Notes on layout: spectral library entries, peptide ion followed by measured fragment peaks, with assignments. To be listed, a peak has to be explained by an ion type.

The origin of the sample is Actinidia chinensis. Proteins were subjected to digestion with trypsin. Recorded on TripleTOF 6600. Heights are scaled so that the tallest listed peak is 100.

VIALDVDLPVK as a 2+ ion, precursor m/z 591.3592
185.17,25.6 [a2] / 213.16,17.5 [b2] /
284.20,12.1 [b3] / 343.24,6.0 [y3] /
443.21,2.7 [int. LDVD] / 571.34,3.4 [y5] /
670.42,10.1 [y6] / 785.45,28.1 [y7] /
898.53,21.9 [y8] / 969.56,100.0 [y9] /
1082.65,4.0 [y10]
How sure: near certain, 99%

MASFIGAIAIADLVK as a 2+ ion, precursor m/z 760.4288
229.12,6.6 [int. DL] / 235.11,4.4 [int. SF] /
272.10,7.8 [b3-H2O] / 290.11,7.7 [b3] /
419.17,10.0 [b4-H2O] / 419.23,6.6 [int. ASFI] /
437.18,16.6 [b4] / 474.29,6.6 [y4] /
545.33,7.7 [y5] / 550.27,6.6 [b5] /
658.41,11.1 [y6] / 729.45,13.7 [y7] /
751.43,6.6 [p-H2O++] / 842.52,24.7 [y8] /
862.43,5.5 [b9] / 913.56,18.8 [y9] /
970.59,100.0 [y10] / 1083.67,25.9 [y11] /
1230.75,7.7 [y12] / 1317.77,14.4 [y13]
How sure: near certain, 99%

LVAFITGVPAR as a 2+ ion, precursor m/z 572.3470
185.17,41.3 [a2] / 213.16,31.0 [b2] /
215.14,5.9 [int. IT] / 219.11,8.9 [int. AF] /
284.20,31.5 [b3] / 332.20,8.9 [int. AFI] /
343.21,20.7 [y3] / 403.27,7.4 [a4] /
431.26,15.8 [b4] / 442.27,11.8 [y4] /
499.30,31.2 [y5] / 516.36,4.4 [a5] /
544.35,10.4 [b5] / 563.35,5.9 [p-H2O++] /
600.35,74.6 [y6] / 713.43,36.0 [y7] /
860.49,28.1 [y8] / 931.53,100.0 [y9]
How sure: near certain, 99%

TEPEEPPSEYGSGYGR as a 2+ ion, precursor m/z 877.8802
203.11,3.8 [a2] / 213.09,2.6 [b2-H2O] /
356.15,37.1 [int. EPE] / 453.20,2.6 [int. PEEP] /
568.23,2.6 [b5-H2O] / 585.27,35.6 [y11++] /
586.24,7.7 [b5] / 596.28,2.6 [y6] /
753.83,3.8 [y14-H2O++] / 759.35,8.9 [y7] /
762.84,88.2 [y14++] / 888.39,3.8 [y8] /
975.42,3.8 [y9] / 996.42,3.8 [b9] /
1072.47,15.3 [y10] / 1151.52,3.8 [y11-H2O] /
1169.54,100.0 [y11] / 1298.57,14.0 [y12]
How sure: near certain, 99%

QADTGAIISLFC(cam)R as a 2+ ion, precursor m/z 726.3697
175.12,25.0 [y1] / 416.18,25.0 [b4] /
527.21,37.5 [b6-NH3] / 682.33,100.0 [y5] /
795.41,75.7 [y6] / 908.51,50.7 [y7] /
1252.63,50.7 [y11] / 1451.72,37.5 [p]
How sure: near certain, 99%

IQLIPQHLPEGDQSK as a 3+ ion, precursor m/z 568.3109
147.11,3.9 [y1] / 214.16,6.4 [a2] /
225.12,13.4 [b2-NH3] / 242.15,35.6 [b2] /
337.22,7.7 [b3-H2O] / 355.23,23.9 [b3] /
468.32,6.4 [b4] / 618.30,100.0 [y11++] /
674.85,16.7 [y12++] / 731.39,53.2 [y13++] /
760.35,43.2 [y7] / 795.42,12.8 [y14++] /
873.42,6.4 [y8] / 1010.47,6.5 [y9] /
1572.80,7.7 [y14-NH3]
How sure: near certain, 99%